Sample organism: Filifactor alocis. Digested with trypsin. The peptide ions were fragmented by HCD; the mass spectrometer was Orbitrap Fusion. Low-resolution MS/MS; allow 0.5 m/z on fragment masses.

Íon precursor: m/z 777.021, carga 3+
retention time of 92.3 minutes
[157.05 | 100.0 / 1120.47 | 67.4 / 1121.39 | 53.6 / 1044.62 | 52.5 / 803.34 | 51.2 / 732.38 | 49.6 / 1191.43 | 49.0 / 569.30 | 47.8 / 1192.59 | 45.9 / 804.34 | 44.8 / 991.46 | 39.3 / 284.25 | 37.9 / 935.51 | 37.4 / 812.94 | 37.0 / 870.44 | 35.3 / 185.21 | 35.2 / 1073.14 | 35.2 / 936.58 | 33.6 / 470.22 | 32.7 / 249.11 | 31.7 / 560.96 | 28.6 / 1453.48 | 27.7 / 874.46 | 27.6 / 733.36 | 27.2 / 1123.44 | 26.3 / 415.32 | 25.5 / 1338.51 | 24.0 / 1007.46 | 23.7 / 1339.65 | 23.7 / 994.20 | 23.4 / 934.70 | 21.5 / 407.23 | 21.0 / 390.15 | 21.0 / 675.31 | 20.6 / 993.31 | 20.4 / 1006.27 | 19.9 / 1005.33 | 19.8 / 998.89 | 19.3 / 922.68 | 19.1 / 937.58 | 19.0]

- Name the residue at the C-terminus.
  Lysine, K.

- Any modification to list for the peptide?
  No, nothing to report.

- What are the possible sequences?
  AIYNEDGLDFADMAAYVADHK, probability 99%

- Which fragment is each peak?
  a2 157.05; b2 185.21; y2 284.25; y4 470.22; y10^2+ or b10-H2O^2+ 560.96; y5 569.30; y6 732.38; y6 isotope 733.36; y7 803.34; y8 874.46; y17^2+ 934.70; b9 or y18^2+ 991.46; y9 1005.33; y19^2+ 1073.14; y10 1120.47; y10 isotope 1121.39; y11 1191.43; y11 isotope 1192.59; y12 1338.51; y12 isotope 1339.65

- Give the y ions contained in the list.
  y2, y4, y5, y6, y7, y8, y9, y10, y11, y12, y17 and y19.

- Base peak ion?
  Identity of m/z 157.05: a2 - the first 2 residues (AI), charge 1+, minus CO.

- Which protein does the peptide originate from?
  Glutamate dehydrogenase (gluD, D6GU59), residues 254 to 274.

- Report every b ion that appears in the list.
  b2.